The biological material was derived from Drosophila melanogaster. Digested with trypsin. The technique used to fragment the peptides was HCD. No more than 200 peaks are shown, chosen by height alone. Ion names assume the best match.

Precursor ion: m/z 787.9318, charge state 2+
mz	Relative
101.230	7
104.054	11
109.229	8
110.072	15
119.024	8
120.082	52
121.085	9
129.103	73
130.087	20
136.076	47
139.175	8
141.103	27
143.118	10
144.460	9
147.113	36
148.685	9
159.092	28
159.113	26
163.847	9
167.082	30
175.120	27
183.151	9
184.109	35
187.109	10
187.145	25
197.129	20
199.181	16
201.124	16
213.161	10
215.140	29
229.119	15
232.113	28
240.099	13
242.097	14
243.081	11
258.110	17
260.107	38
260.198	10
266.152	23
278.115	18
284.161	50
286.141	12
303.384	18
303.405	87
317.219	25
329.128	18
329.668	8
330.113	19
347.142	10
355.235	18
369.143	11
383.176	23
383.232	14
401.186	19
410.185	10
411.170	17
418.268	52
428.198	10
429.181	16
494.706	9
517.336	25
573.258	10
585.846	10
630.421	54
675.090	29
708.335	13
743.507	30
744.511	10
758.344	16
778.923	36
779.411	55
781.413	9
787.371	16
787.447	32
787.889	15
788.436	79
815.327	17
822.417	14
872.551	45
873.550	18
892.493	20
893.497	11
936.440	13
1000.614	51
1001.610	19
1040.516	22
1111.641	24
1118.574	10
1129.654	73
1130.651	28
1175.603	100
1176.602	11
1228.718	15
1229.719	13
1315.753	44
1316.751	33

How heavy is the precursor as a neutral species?
Taking the proton mass 1.00728 off the m/z and then multiplying by 2 gives 1573.849 Da.

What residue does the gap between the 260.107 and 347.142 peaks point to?
The step is 87.035; serine (S) has residue mass 87.032 and matches it.

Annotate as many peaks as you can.
129.103: y1-H2O
1129.654: y10
779.411: parent-NH3++
630.421: y6
418.268: y4
1000.614: y9
872.551: y8
1315.753: y12
260.107: b2
147.113: y1
778.923: parent-H2O++
1316.751: y12 isotope
743.507: y7
232.113: a2
1130.651: y10 isotope
159.113: int. SV-CO
517.336: y5
317.219: y3
1111.641: y10-H2O
1040.516: b9-H2O
130.087: y1-NH3
330.113: b3-NH3
1001.610: y9 isotope
873.550: y8 isotope
329.128: b3-H2O
815.327: b7-NH3
258.110: int. EQ
201.124: int. VT
429.181: b4-NH3
229.119: int. VE
1228.718: y11
242.097: b2-H2O
240.099: int. EQ-H2O
1229.719: y11 isotope
243.081: b2-NH3
104.054: imm M
187.109: int. SV
744.511: y7 isotope
213.161: int. LV
428.198: b4-H2O
260.198: y2
347.142: b3

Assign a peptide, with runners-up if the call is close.
QMSVEQEILVTGIK - confident

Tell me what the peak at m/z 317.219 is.
m/z 317.219 is y3: the last 3 residues (GIK), charge 1+.

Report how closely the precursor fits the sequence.
Error +6.7 ppm vs. calculated m/z 787.9265.

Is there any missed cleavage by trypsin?
None were missed.